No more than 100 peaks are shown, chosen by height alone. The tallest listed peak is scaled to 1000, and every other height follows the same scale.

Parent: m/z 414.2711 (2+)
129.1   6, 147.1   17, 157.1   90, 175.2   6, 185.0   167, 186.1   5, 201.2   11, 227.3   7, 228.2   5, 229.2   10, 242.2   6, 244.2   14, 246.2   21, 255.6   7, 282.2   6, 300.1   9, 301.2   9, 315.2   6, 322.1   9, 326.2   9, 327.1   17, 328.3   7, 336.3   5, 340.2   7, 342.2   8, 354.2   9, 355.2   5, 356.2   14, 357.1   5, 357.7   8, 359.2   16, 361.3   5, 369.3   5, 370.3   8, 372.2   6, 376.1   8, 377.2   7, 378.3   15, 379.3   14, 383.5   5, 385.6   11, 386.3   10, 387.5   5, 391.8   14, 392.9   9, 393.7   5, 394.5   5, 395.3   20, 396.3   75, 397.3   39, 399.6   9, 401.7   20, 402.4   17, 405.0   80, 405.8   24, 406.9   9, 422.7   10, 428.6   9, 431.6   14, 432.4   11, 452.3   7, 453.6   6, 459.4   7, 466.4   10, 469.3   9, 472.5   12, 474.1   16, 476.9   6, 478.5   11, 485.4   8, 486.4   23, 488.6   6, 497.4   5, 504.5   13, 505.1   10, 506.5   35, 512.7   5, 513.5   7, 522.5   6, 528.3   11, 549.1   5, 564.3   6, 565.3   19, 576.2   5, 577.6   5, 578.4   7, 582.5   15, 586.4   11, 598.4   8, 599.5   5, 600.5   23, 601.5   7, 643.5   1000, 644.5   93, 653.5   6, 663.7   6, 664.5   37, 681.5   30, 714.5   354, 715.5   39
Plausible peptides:
1) IAGNILVK	almost certain, 99%
Modified residues: none
Elemental formula: C38H70N10O10
Error: +0.0 ppm
Matched intensity: 64%
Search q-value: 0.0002
Neutral mass: 826.528 Da
Peak identities: 643.5 (y6), 714.5 (y7), 185.0 (b2), 644.5 (y6 isotope), 157.1 (a2), 715.5 (y7 isotope), 664.5 (b7-NH3), 681.5 (b7), 246.2 (y2)

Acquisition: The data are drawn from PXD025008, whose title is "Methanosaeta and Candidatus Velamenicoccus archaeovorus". Experimental condition: run type: fraction series; organism: Methanosaeta and Candidatus Velamenicoccus archaeovorus (enrichment culture); material: cells; medium: methanogenic medium with limonene as carbon source; extract: 10 000 S pellet (10kS cells); fraction: gel slice 01. The protease here was trypsin. Spectra were acquired by CID fragmentation; the instrument was LTQ Orbitrap Velos. MS2 resolution: low (0.5 m/z tolerance).